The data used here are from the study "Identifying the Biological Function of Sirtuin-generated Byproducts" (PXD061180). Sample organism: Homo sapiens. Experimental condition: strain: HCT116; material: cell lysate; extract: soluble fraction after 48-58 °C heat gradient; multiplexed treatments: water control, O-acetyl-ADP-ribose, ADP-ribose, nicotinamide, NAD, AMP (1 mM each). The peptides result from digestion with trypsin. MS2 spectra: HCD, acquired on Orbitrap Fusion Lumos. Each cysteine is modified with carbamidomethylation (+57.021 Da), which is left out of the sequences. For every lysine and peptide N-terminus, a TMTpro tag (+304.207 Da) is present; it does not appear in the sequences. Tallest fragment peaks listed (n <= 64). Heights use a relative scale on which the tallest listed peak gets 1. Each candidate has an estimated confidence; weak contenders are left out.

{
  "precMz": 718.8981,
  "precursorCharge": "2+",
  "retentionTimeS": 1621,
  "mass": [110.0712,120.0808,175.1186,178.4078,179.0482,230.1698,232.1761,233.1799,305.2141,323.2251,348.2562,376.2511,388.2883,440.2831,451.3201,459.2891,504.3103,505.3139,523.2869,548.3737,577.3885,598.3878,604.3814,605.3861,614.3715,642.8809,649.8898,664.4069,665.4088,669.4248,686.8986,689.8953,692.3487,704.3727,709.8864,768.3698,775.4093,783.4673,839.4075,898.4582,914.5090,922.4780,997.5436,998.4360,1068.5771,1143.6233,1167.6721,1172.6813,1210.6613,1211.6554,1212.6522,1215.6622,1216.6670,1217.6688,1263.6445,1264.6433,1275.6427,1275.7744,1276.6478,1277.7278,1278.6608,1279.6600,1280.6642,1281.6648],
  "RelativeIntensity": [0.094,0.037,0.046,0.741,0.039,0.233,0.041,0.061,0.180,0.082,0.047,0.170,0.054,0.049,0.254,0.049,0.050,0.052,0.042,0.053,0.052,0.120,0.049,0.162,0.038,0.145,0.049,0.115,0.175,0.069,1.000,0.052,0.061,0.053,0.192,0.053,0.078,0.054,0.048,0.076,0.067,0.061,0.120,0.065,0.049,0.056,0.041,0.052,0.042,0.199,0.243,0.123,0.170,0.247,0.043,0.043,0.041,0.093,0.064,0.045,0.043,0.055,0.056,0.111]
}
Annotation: [(451.3201, "y1"), (598.3878, "y2"), (669.4248, "y3"), (783.4673, "y4"), (914.5090, "y5"), (376.2511, "b1"), (523.2869, "b2"), (768.3698, "b4"), (839.4075, "b5"), (997.5436, "y6-CH4SO"), (459.2891, "b2-CH4SO"), (704.3727, "b4-CH4SO"), (775.4093, "b5-CH4SO"), (922.4780, "b6-CH4SO"), (348.2562, "a1"), (686.8986, "precursor-CH4SO++"), (709.8864, "precursor-H2O++"), (120.0808, "imm F"), (305.2141, "intact tag")]
Ranking:
1. AM(ox)MNAFK	99%
PTMs: oxidation on M2
Molecular formula: C51[13C]14H107N11[15N]4O16S2
Calculated monoisotopic mass: 1435.7813 Da
Error: +0.3 ppm